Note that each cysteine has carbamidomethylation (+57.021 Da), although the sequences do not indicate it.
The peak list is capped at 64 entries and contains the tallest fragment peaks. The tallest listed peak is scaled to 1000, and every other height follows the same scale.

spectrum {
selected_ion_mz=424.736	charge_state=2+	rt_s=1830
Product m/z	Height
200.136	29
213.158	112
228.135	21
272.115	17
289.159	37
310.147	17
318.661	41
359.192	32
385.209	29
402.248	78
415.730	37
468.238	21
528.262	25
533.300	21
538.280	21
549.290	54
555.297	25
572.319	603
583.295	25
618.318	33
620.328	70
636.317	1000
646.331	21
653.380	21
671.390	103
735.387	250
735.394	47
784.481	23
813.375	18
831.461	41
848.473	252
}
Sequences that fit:
- IVSM(ox)LNR: 99%
Mods: oxidation on M4
Intensity explained: 84%
Backbone bonds with an ion: 5 of 6
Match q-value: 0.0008
Observed mass: 847.457 Da
What each peak is:
213.158: b2
228.135: internal-LN
289.159: y2
310.147: y5-NH3++
318.661: y5++
359.192: y6-H2O++
402.248: y3
415.730: precursor-H2O++
549.290: y4
572.319: y5-CH4SO
636.317: y5
671.390: y6-CH4SO
735.387: y6
848.473: precursor

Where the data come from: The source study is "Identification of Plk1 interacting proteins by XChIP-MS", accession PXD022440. Organism of origin: Xenopus laevis. Digested with trypsin. The measurements were made on TripleTOF 4600.